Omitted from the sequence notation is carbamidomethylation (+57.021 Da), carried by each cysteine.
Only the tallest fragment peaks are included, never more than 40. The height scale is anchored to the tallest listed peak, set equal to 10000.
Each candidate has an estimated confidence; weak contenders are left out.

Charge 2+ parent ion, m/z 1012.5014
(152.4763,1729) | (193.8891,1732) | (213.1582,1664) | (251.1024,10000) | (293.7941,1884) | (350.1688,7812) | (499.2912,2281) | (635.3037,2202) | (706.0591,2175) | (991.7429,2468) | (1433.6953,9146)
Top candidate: SYVLQPGTMIDWASAWAK
Probability: 60%
Peaks accounted for:
- b(2)+, 251.1024
- y(13)+, 1433.6953
- b(3)+, 350.1688
- int. VL, 213.1582

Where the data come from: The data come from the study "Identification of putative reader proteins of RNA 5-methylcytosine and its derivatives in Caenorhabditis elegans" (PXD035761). Origin (species): Caenorhabditis elegans. Experimental condition: material: whole worm lysate, RNA bait pulldown; time: gravid adult; medium: NGM plates with E. coli HB101. The proteins underwent trypsin digestion. Analysis was carried out on Q Exactive. Fragment peaks have been charge-reduced to 1+ wherever their charge could be determined.